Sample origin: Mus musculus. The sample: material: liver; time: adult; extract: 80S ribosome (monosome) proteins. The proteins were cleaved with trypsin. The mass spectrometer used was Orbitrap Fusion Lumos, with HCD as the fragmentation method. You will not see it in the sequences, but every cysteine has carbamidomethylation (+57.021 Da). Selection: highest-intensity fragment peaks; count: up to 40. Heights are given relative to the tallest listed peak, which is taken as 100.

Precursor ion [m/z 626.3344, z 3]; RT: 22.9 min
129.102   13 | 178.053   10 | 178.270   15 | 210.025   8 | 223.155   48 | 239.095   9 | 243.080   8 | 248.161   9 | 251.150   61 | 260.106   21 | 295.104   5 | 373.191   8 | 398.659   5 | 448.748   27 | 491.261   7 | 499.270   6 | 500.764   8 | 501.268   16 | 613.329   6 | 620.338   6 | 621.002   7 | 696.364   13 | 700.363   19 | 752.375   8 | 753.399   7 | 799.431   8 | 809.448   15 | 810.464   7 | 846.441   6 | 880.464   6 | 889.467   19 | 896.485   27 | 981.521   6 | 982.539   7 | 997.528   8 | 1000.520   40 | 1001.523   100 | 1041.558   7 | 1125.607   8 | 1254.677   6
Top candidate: VCLLHEKTPVSEHVTK
Chance of being right: 0.99
Elemental formula: C82H137N23O25S
Calculated mass: 1875.9877 Da
Intensity explained: 40%
Bond coverage: 12 of 15
Precursor neutral mass: 1875.981 Da
Ions assigned: y2+ at 248.161, y5+ at 613.329, y6+ at 700.363, y7+ at 799.431, y8+ at 896.485, y8++ at 448.748, y9+ at 997.528, y9++ at 499.270, y10+ at 1125.607, y11+ at 1254.677, y12++ at 696.364, y14++ at 809.448, y15++ at 889.467, b2+ at 260.106, b3+ at 373.191, b6+ at 752.375, b7+ at 880.464, b8+ at 981.521, b8++ at 491.261, y1-H2O+ at 129.102, parent-H2O+++ at 620.338